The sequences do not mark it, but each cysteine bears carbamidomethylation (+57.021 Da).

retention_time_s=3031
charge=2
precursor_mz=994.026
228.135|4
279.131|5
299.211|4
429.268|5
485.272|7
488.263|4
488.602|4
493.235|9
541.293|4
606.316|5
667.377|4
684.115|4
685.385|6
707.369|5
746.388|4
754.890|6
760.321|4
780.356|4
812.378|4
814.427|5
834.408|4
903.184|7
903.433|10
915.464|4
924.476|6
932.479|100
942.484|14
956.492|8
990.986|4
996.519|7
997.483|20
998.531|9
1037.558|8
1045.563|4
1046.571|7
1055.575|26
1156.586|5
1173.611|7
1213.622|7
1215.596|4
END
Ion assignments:
493.235  y5
606.316  y6 +L
707.369  y7 +T
932.479  y9 +PQ
1045.563  y10 +I
1173.611  y11 +Q
485.272  b5
685.385  b7 +SL
814.427  b8 +E
942.484  b9 +Q
1055.575  b10 +I
915.464  y9-17
1156.586  y11-17
667.377  b7-18
924.476  b9-18
1037.558  b10-18
228.135  int. VQ
Top hit: VASVQSLEQIPQTLSSSGR (90%)
PTMs: none
Theoretical neutral mass: 1986.0382 Da
Intensity explained: 61%
Bonds covered: 8 of 18
Peptide ends: one end was not made by the enzyme
Order not shown by the fragments: V1-Q5, S6-L7, P11-Q12, S15-R19

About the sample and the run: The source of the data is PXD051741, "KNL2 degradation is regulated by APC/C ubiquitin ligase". The biological material was derived from Arabidopsis thaliana. Digestion enzyme: trypsin. Spectra from maXis.